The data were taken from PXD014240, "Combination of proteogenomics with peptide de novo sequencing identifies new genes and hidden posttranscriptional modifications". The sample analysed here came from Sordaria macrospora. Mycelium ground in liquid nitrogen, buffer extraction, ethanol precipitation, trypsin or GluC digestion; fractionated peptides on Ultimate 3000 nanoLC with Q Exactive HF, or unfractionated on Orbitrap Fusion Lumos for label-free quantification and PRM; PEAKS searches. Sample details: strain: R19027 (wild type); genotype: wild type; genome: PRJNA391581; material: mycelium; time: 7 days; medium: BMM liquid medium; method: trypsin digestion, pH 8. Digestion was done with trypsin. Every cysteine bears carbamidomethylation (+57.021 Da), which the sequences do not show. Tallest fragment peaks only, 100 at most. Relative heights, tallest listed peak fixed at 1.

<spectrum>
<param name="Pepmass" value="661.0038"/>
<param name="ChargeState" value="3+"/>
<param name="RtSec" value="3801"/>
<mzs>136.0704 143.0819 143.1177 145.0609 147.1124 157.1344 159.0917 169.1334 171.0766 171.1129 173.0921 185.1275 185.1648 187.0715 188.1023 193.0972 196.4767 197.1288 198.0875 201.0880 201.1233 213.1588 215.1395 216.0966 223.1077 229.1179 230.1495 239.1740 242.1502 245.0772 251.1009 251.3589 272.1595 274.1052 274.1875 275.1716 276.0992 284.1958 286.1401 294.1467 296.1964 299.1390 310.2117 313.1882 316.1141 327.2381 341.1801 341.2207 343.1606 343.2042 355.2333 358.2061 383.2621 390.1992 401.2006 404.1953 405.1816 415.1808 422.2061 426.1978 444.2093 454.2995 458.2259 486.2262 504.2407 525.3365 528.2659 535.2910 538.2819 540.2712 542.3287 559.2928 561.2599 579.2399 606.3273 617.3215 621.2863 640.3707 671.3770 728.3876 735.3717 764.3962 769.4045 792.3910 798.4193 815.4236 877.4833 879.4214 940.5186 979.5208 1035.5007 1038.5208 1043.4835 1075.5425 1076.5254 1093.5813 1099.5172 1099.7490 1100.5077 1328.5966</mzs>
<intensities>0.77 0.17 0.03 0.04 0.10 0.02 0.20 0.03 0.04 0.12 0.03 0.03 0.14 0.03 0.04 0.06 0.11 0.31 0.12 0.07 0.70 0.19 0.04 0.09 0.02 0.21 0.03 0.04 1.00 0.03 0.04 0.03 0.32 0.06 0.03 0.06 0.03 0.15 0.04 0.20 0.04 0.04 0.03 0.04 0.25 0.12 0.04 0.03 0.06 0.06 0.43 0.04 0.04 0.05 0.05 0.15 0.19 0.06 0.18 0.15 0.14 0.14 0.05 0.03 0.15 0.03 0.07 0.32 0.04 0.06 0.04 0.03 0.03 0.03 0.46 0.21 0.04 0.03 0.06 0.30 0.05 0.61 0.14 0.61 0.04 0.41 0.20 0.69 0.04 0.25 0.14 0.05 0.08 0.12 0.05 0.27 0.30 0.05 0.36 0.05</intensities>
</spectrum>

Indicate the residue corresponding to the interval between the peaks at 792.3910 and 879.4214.
Gap of 87.0304 observed, consistent with residue mass 87.0320 for serine (S).

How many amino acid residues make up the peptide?
Number of residues: 19.

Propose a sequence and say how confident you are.
AAVLVAEDLGYSGEALQM(+15.99)K
Est. probability: 99%

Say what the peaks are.
* 147.1124 = y1
* 294.1467 = y2
* 422.2061 = y3
* 535.2910 = y4
* 606.3273 = y5
* 735.3717 = y6
* 792.3910 = y7
* 879.4214 = y8
* 1099.5172 = y10
* 143.0819 = b2
* 242.1502 = b3
* 355.2333 = b4
* 454.2995 = b5
* 525.3365 = b6
* 769.4045 = b8
* 230.1495 = y2-CH4SO
* 358.2061 = y3-CH4SO
* 404.1953 = y3-H2O
* 405.1816 = y3-NH3
* 542.3287 = y5-CH4SO
* 728.3876 = y7-CH4SO
* 815.4236 = y8-CH4SO
* 327.2381 = a4
* 274.1052 = int SGE
* 284.1958 = int AVL
* 286.1401 = int DLG
* 313.1882 = int ALQ
* 316.1141 = int AED
* 383.2621 = int AVLV
* 415.1808 = int VAED
Likely also present: DINTLFINDAGK, 2+, precursor 660.84. Ions: b2 229.1179, y3 275.1716, b3 343.1606, y4 390.1992, b4 444.2093, y5 504.2407, y6 617.3215, y7 764.3962